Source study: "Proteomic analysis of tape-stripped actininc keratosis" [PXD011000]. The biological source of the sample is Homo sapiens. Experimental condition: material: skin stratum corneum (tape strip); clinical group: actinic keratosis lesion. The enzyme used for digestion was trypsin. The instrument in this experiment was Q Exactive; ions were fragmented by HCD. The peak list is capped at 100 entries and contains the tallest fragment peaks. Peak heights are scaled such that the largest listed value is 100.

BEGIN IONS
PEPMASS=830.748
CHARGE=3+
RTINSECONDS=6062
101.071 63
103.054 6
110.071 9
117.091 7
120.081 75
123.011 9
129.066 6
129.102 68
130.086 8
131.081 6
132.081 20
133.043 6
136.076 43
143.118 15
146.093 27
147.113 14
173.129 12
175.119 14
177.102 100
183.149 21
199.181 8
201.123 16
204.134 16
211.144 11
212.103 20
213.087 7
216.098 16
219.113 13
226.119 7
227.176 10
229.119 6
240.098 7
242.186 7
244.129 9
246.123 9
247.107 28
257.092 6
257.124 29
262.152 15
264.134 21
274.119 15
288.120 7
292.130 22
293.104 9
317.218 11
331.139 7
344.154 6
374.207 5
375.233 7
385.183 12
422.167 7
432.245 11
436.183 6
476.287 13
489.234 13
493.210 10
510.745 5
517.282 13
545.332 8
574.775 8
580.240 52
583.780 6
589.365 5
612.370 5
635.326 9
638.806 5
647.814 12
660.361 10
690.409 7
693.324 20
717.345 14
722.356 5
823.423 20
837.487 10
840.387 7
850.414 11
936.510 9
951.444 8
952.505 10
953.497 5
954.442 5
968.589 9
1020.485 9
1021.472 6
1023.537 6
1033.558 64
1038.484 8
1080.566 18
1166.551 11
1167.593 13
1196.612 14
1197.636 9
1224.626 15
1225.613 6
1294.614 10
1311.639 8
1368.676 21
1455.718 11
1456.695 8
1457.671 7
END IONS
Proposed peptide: [Carbamidomethyl]-AQQIHSQTSQQYPLYDLDLGK (confidence 0.75)
Precursor neutral mass: 2489.222 Da
Fragment matches: 101.071 a1, 110.071 Imm-H, 129.066 b1, 129.102 y1-H2O, 130.086 y1-NH3, 136.076 Imm-Y, 147.113 y1, 204.134 y2, 240.098 b2-NH3, 257.124 b2, 317.218 y3, 344.154 internal-SQQ, 374.207 internal-YPL, 385.183 b3, 432.245 y4, 489.234 internal-PLYD, 510.745 b9-H2O++, 517.282 y9++, 545.332 y5, 574.775 b10-H2O++, 583.780 b10++, 635.326 b5, 638.806 b11-H2O++, 647.814 b11++, 660.361 y6, 717.345 internal-PLYDLD, 722.356 b6, 823.423 y7, 850.414 b7, 936.510 y8, 1020.485 b9-H2O, 1021.472 b9-NH3, 1033.558 y9, 1038.484 b9, 1166.551 b10, 1196.612 y10, 1294.614 b11, 1457.671 b12